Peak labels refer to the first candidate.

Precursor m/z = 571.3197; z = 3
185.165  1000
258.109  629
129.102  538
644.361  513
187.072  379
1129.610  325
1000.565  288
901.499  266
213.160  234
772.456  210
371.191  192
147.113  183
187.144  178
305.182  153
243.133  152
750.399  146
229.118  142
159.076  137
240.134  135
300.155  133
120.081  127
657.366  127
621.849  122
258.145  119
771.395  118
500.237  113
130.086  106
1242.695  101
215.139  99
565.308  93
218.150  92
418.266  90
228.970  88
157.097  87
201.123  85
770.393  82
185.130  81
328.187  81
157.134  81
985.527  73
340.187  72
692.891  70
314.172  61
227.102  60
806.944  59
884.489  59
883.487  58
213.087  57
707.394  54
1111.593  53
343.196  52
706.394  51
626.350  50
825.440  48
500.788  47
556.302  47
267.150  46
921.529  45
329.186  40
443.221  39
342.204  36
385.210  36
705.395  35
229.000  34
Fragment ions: y1 (147.11), y2 (218.15), y3 (305.18), y4 (418.27), y6 (644.36), y7 (772.46), y8 (901.50), y9 (1000.57), y9²⁺ (500.79), y10 (1129.61), y10²⁺ (565.31), y11 (1242.70), y11²⁺ (621.85), y12²⁺ (657.37), y13²⁺ (692.89), y14²⁺ (750.40), y15²⁺ (806.94), b2 (213.16), b3 (328.19), y1-H2O (129.10), y1-NH3 (130.09), y2-NH3 (201.12), y6-H2O (626.35), y6-NH3²⁺ (314.17), y8-H2O (883.49), y10-H2O (1111.59), y10-H2O²⁺ (556.30), a2 (185.17), internal AL-CO (157.13), internal SA (159.08), internal AL (185.13), internal DA (187.07), internal LE-CO (215.14), internal PE (227.10), internal LD (229.12), internal EK-H2O (240.13), internal LE (243.13), internal DAA (258.11), internal EK (258.15), internal LDA (300.16), internal PEI (340.19), internal LEV (342.20), internal LDAA (371.19), internal AALE (385.21), y8-H2O M+1 (884.49)
Top hit: VLDAALEVEKPEISAK, probability 0.99
PTMs: none; Monoisotopic mass: 1710.9404 Da; Share of listed intensity explained: 85%; Cleavages seen: 14 of 15; Neutral mass: 1710.937 Da; Residues the ladder does not order: P11-E12

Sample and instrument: Conditions of this sample: organism: Metallosphaera javensis; material: whole cells; treatment: none (host monoculture). Protein digestion was performed with trypsin. Recorded with HCD fragmentation (instrument: Orbitrap Exploris 480).